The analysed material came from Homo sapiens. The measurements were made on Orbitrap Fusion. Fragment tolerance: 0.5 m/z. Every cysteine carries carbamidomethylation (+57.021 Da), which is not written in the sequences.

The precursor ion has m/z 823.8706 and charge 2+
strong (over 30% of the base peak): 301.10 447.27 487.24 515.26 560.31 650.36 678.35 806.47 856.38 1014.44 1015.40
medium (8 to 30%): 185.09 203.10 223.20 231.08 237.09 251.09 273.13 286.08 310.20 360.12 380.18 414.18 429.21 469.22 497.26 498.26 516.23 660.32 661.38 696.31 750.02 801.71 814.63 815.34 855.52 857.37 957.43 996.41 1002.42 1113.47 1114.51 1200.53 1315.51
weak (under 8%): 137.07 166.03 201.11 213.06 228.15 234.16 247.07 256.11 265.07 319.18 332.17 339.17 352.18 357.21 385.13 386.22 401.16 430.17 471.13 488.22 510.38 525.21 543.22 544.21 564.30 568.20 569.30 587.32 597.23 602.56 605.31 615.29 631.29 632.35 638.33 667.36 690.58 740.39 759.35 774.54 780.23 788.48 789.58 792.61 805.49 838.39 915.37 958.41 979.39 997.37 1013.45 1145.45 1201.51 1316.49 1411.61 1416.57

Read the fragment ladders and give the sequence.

Precursor m/z = 823.8706, charge = 2+, neutral mass = 1645.727 Da.

y fragments, read from the C-terminus, starting with one water and one proton (19.018):
y ion 185.09: +166.07 = a gap, left open
y ion 544.21: +359.12 = a gap, left open
y ion 631.29: +87.08 = S
y ion 759.35: +128.06 = K/Q
y ion 856.38: +97.03 = P
y ion 957.43: +101.05 = T
y ion 1014.44: +57.01 = G
y ion 1113.47: +99.03 = V
y ion 1200.53: +87.06 = S
y ion 1315.51: +114.98 = D
y ion 1416.57: +101.06 = T
Final y -> MH+: 230.16 = possibly D + D, or E + T, or M + V (order not shown)

Reading from the N-terminal end, the b series starts at a proton (1.007):
b2 231.08: +230.07 = possibly D + D, or E + T, or M + V (order not shown)
b3 332.17: +101.09 = T
b4 447.27: +115.10 = D

These singly charged ions give only part of the sequence: {230.07}TDSVGTP(K/Q)S{359.12}{166.07}.

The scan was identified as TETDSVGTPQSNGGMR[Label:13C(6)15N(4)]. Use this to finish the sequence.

230.07: TE, 230.090 by calculation
359.12: NGGM, 359.126 by calculation
166.07: R[Label:13C(6)15N(4)], 166.109 by calculation
The peptide's calculated mass is 1645.724 Da.

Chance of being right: 0.99
Assignments:
185.09 y1
203.10 a2
213.06 b2-18
231.08 b2
332.17 b3
447.27 b4
544.21 y5
605.31 a6
615.29 b6-18
631.29 y6
759.35 y7
838.39 y8-18
856.38 y8
857.37 y8 iso1
957.43 y9
958.41 y9 iso1
996.41 y10-18
1014.44 y10
1015.40 y10 iso1
1113.47 y11
1114.51 y11 iso1
1200.53 y12
1201.51 y12 iso1
1315.51 y13
1316.49 y13 iso1
1416.57 y14